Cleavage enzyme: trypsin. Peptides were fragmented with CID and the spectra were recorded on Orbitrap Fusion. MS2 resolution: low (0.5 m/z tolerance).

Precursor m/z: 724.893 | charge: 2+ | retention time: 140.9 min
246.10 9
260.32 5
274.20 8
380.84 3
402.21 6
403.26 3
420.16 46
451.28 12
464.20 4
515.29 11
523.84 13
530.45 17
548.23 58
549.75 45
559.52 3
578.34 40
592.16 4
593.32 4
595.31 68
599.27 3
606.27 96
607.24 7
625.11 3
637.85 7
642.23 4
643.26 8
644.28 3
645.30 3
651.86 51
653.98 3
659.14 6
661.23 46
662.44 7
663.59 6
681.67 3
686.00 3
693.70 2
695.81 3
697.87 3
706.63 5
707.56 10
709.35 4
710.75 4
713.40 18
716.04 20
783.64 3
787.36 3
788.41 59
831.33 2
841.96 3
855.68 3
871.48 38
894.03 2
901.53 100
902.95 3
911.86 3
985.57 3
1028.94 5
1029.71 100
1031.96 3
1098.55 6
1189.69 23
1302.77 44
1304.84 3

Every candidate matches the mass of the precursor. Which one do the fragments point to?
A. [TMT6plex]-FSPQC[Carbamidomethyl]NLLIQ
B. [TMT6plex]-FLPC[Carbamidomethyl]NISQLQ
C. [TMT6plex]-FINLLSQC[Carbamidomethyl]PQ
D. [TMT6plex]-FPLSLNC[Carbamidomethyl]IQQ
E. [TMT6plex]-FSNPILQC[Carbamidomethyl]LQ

E ([TMT6plex]-FSNPILQC[Carbamidomethyl]LQ). The number of matched b and y ions is 5 for A, 3 for B, 1 for C, 5 for D and 13 for E.

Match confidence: 0.99
Matched peaks:
  420.16 y3
  548.23 y4
  661.23 y5
  871.48 y7
  985.57 y8
  464.20 b2
  578.34 b3
  788.41 b5
  901.53 b6
  1029.71 b7
  1189.69 b8
  1302.77 b9
  402.21 y3-H2O
  643.26 y5-H2O
  716.04 precursor-H2O^2